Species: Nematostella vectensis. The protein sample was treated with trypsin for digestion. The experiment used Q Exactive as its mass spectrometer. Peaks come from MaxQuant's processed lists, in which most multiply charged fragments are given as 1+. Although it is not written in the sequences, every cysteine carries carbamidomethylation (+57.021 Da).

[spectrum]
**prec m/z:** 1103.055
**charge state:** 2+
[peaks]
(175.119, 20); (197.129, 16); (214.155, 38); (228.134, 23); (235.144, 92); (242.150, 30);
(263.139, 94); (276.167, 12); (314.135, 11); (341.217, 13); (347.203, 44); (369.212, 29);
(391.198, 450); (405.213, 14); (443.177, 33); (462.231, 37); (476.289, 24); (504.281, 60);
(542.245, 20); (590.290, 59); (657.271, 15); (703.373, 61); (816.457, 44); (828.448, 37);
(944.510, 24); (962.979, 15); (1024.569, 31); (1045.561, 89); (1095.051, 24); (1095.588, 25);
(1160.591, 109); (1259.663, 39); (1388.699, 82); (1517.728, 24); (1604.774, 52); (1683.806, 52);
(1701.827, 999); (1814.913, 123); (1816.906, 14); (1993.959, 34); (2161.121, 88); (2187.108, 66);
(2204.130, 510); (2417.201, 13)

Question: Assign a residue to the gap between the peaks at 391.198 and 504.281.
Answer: For a gap of 113.083, the match is leucine or isoleucine (L/I), with residue mass 113.084.

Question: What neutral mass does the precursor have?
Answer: Multiplying (m/z − 1.00728) by 2 gives a neutral mass of 2204.095 Da.

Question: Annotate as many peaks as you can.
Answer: y(1) (175.119), y(2) (276.167), y(3) (347.203), y(4) (462.231), y(5) (590.290), y(6) (703.373), y(7) (816.457), y(8) (944.510), y(9) (1045.561), y(10) (1160.591), y(11) (1259.663), y(12) (1388.699), y(14) (1604.774), y(15) (1701.827), y(16) (1814.913), b(2) (263.139), b(3) (391.198), b(4) (504.281), y(15)-H2O (1683.806), y(17)-H2O 2+ (962.979), a(2) (235.144), a(4) (476.289), internal-QL-CO (214.155), internal-VQ (228.134), internal-QL (242.150), internal-PSE (314.135), internal-VQL (341.217), internal-PSEE (443.177), internal-PSEEV (542.245), internal-PSEEVD (657.271)

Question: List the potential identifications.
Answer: YVQLPSEEVDTQLLQDATR (firm, 99%)

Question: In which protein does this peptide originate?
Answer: U6 snRNA-associated Sm-like protein LSm2 (NEMVEDRAFT_v1g172574, A7SNR1), residues 69 to 87.

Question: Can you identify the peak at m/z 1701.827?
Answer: The ion at m/z 1701.827 is y(15), corresponding to the last 15 residues (PSEEVDTQLLQDATR), charge 1+.

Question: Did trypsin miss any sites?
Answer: Missed cleavages: none.